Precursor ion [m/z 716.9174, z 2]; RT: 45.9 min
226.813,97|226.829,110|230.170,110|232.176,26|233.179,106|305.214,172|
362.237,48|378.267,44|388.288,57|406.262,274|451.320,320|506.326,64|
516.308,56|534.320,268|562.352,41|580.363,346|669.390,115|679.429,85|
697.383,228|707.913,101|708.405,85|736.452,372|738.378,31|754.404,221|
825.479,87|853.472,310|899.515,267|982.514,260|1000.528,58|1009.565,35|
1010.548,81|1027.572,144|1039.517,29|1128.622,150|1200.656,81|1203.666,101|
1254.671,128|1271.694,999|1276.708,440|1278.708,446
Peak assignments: {"451.32": "y(1) +K(tmtpro)", "580.36": "y(2) +E", "679.43": "y(3) +V", "736.45": "y(4) +G", "899.52": "y(5) +Y", "1027.57": "y(6) +Q", "406.26": "b(1) +(tmtpro)-T", "534.32": "b(2) +Q", "697.38": "b(3) +Y", "754.40": "b(4) +G", "853.47": "b(5) +V", "982.51": "b(6) +E", "562.35": "y(2)-H2O", "1009.57": "y(6)-H2O", "1010.55": "y(6)-NH3", "516.31": "b(2)-H2O", "378.27": "a(1)", "506.33": "a(2)", "669.39": "a(3)", "825.48": "a(5)", "707.91": "precursor-H2O++", "708.41": "precursor-NH3++", "305.21": "whole tag"}
Likeliest peptide: (tmtpro)-TQYGVEK(tmtpro) [firm]
Mods: a TMTpro tag on the N-terminus and a TMTpro tag on K7
Formula: C52[13C]14H107N11[15N]4O19
Precursor error: -1.1 ppm
Explained intensity: 57%
Bond coverage: 6 of 6
Source protein: Capsular polysaccharide synthesis enzyme Cap8M (capM, Q6MMD7)
Position in protein: 124-130
Organism: Bdellovibrio bacteriovorus
Precursor neutral mass: 1431.820 Da
Residues the ladder does not order: none

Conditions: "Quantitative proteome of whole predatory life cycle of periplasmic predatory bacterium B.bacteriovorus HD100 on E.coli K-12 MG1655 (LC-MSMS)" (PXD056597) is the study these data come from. Species sampled: Bdellovibrio bacteriovorus HD100. Proteolysis was carried out with trypsin. Mass spectrometer used: Orbitrap Fusion Lumos.